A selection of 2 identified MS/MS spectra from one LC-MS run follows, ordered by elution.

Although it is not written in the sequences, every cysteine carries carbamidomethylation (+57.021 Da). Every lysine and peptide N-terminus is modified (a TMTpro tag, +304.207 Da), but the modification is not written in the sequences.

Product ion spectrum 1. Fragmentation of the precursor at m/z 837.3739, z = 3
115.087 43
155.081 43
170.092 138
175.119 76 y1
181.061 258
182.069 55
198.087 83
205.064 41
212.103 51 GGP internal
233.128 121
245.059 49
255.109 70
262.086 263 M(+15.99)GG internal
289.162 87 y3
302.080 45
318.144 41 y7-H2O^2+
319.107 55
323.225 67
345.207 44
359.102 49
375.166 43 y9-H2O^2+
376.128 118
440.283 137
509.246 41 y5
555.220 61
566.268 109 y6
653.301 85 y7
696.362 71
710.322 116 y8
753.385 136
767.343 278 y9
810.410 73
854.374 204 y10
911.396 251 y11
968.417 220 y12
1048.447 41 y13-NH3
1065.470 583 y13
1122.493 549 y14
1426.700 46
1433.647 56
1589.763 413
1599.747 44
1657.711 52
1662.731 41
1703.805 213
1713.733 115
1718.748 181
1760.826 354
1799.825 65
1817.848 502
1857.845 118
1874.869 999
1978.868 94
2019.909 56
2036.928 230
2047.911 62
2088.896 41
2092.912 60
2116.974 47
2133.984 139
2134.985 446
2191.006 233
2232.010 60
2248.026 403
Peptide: NM(+15.99)GGPYGGGNYGPGGSGGSGGYGGR (high)
PTMs: oxidation on M2 | Order not shown by the fragments: N1-Y11, G21-Y22

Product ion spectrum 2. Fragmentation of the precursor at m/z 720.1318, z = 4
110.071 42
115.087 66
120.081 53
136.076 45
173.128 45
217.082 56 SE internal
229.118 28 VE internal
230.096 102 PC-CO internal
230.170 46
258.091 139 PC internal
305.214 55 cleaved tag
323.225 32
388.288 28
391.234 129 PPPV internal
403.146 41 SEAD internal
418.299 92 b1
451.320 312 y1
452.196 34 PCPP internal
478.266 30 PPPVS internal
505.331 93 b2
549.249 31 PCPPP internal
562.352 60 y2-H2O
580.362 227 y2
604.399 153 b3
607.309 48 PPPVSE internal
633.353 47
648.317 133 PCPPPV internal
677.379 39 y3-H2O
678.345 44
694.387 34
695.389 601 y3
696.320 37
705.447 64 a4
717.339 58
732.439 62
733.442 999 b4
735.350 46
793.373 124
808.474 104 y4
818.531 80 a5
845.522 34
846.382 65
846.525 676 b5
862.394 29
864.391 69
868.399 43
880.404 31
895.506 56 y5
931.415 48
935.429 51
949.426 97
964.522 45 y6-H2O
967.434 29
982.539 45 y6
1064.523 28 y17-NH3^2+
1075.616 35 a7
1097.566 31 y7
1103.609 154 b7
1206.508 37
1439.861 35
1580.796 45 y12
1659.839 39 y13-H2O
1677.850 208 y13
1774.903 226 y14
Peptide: LSVEIPCPPPVSEADSSIDEK (high)
PTMs: only the fixed ones | Order not shown by the fragments: P6-C7, P10-A14

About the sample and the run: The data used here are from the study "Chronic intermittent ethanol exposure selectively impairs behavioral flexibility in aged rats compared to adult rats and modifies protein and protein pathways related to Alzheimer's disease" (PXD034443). This one is from Rattus norvegicus. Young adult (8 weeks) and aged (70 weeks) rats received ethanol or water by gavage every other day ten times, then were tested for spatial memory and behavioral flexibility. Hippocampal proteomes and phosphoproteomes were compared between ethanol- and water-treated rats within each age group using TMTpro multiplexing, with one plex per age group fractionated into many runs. The sample was digested using trypsin. Data were collected on Q Exactive HF.